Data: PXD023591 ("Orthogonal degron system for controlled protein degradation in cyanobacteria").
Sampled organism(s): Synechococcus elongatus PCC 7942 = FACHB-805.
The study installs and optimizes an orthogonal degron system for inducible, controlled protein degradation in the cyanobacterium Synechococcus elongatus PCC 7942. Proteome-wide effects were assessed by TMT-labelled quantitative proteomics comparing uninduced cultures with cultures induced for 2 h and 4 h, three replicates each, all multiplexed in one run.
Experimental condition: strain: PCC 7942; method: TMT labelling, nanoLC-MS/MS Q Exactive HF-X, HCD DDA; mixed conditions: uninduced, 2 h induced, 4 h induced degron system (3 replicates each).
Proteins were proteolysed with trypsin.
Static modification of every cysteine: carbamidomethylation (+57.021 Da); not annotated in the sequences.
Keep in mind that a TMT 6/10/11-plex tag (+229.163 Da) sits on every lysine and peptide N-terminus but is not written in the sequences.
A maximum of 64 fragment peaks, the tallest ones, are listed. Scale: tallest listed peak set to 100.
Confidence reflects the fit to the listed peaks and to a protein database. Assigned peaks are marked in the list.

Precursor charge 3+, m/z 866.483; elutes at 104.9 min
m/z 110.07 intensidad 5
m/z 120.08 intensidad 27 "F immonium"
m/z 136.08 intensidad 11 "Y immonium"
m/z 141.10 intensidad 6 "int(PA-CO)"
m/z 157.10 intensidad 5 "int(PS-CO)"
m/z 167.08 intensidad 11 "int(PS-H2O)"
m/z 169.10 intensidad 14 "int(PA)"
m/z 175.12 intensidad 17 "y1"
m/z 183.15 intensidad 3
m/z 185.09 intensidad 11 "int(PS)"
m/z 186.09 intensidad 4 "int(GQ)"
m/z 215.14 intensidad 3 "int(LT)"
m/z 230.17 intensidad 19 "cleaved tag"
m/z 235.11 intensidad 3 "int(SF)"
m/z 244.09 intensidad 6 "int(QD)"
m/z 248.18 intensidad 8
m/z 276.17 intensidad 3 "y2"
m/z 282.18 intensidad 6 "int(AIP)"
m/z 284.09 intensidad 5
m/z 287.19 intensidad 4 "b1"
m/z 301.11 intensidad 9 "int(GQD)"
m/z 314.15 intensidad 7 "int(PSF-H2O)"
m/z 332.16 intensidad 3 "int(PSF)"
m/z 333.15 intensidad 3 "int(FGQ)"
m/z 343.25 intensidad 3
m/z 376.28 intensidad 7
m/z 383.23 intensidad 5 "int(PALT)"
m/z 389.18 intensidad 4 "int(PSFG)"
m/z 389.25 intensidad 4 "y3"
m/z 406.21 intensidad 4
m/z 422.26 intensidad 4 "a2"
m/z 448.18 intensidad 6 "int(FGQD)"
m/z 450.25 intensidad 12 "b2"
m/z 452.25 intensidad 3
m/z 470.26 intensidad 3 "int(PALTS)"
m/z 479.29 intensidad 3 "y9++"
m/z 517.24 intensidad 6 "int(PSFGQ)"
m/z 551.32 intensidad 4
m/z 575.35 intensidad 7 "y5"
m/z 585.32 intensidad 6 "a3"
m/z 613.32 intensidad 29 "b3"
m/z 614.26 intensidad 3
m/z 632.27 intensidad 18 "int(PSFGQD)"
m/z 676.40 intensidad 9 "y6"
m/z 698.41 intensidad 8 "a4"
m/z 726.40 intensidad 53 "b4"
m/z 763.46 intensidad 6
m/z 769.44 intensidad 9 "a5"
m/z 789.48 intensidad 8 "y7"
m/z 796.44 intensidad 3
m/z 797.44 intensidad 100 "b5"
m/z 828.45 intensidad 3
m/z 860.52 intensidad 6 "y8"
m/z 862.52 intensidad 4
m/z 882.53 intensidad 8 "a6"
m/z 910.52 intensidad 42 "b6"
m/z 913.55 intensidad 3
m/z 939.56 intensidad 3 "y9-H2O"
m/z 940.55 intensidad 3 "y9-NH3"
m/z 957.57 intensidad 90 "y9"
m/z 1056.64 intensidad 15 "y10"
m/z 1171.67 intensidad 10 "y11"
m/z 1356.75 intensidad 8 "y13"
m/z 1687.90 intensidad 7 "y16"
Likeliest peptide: GYYLAIPSFGQDVPALTSVLTR
Posterior probability: 99%
Modified residues: only the fixed ones; Molecular formula: C118[13C]4H190N27[15N]O34; Calculated mass: 2596.4104 Da; Intensity explained: 91%; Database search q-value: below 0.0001; Neutral mass: 2596.427 Da; Order not fixed by the main ion series: P7-F9, G10-Q11, S18-V19